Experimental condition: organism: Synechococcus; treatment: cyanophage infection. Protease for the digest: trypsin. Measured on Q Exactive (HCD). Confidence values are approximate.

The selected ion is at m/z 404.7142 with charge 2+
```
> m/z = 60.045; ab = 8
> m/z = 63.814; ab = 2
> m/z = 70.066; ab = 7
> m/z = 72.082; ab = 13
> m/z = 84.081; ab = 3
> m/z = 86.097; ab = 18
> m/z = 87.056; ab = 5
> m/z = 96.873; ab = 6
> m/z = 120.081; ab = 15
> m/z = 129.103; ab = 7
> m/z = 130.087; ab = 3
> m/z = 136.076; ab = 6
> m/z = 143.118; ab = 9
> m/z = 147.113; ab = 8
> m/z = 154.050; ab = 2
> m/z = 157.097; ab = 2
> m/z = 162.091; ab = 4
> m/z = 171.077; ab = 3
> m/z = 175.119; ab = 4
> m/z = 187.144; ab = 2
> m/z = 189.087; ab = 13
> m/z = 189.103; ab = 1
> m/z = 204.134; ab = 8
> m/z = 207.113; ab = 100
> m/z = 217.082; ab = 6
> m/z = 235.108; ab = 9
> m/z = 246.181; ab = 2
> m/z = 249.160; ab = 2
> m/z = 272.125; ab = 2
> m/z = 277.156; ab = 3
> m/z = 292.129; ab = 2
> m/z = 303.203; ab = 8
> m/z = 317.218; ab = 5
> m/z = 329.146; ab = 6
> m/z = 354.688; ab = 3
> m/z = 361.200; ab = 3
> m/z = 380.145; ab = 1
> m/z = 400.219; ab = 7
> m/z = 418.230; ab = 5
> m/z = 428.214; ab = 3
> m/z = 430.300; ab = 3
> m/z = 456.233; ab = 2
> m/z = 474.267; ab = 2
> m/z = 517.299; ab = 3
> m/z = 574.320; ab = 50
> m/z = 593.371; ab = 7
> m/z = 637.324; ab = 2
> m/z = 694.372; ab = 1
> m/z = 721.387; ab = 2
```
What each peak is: y1+ +K (147.113); y2+ +V (246.181); y3+ +G (303.203); y4+ +D (418.230); y5+ +V (517.299); y6+ +G (574.320); y7+ +F (721.387); y7++ (361.200); b2+ +SF (235.108); b3+ +G (292.129); y1-H2O+ (129.103); y1-NH3+ (130.087); y4-H2O+ (400.219); a1+ (60.045); a2+ (207.113); internal GV (157.097); internal GVD (272.125); internal GVDG (329.146); imm(V) (72.082); imm(K-NH3) (84.081); imm(F) (120.081)
Potential peptides:
* SFGVDGVK [confident, 99%]
Molecular formula: C36H57N9O12 | Monoisotopic mass: 807.4127 Da | Error: +1.5 ppm | Explained intensity: 66% | Bonds covered: 7 of 7 | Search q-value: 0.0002 | Observed mass: 807.414 Da | Residues the ladder does not order: none